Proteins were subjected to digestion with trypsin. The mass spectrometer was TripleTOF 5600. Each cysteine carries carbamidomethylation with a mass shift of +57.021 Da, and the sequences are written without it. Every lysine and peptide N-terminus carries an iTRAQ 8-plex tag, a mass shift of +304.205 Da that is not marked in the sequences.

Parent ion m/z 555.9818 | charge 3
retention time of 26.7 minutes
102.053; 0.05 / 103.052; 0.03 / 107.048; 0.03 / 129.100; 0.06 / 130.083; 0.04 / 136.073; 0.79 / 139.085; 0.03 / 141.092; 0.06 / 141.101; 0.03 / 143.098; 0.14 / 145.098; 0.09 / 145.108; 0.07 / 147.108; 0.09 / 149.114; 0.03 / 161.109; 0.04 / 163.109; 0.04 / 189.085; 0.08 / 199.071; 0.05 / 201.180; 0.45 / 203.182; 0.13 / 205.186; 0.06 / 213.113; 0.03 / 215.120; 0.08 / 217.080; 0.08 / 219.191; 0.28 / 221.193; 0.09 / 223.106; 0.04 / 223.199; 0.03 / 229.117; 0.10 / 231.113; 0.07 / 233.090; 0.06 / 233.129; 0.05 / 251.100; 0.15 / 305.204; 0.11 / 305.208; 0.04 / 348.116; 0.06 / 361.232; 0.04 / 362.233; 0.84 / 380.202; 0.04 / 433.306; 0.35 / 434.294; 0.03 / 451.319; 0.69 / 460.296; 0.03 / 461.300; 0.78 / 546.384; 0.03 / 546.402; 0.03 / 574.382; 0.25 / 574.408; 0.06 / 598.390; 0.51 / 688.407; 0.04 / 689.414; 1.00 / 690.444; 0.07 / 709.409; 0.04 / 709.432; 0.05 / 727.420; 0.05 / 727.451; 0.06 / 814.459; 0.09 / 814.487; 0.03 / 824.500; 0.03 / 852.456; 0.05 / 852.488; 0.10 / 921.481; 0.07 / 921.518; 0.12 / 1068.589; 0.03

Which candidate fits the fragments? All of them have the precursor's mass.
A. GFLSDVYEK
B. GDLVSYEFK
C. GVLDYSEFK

C (GVLDYSEFK). Count the b and y ions that match: 3 for A, 5 for B and 9 for C.

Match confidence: 99%
Assignments:
136.073	imm. Y
189.085	SE-28 internal
199.071	SE-18 internal
217.080	SE internal
223.106	YS-28 internal
229.117	LD internal
233.090	YS-18 internal
251.100	YS internal
362.233	b1
433.306	a2
434.294	y1-17
451.319	y1
461.300	b2
546.384	a3
574.382	b3
598.390	y2
689.414	b4
709.409	y3-18
727.420	y3
814.459	y4
852.488	b5
921.481	b6-18